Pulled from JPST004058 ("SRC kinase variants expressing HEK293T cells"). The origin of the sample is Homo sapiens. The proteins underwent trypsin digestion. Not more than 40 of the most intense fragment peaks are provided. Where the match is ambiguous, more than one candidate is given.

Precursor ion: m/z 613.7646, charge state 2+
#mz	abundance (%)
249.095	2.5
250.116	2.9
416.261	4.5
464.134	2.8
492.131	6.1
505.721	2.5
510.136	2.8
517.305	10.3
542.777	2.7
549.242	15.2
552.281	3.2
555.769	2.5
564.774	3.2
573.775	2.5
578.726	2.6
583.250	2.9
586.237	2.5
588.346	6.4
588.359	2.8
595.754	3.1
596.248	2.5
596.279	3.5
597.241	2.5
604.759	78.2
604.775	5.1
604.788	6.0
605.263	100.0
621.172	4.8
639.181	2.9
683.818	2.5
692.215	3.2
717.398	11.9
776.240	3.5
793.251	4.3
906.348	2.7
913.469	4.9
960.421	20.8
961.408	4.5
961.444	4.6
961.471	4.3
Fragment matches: b2-18 = 249.095, y3 = 416.261, b3-18 = 492.131, b3 = 510.136, y4 = 517.305, y8(2+) = 549.242, p-98(2+) = 564.774, y5 = 588.346, p-18(2+) = 604.759, p-18(2+)+i = 605.263, b4-18 = 621.172, b4 = 639.181, b5-18 = 692.215, y6 = 717.398, b6-18 = 793.251, b7-18 = 906.348, y7 = 960.421
Assignment: EHY[Phospho]EATIQR [99%]
Formula: C49H76N15O20P | Calculated monoisotopic mass: 1225.5129 Da | Precursor error: +1.5 ppm | Share of listed intensity explained: 78% | Protein: Centrosomal protein of 131 kDa (CEP131, Q9UPN4) | Organism: Homo sapiens | Precursor neutral mass: 1225.515 Da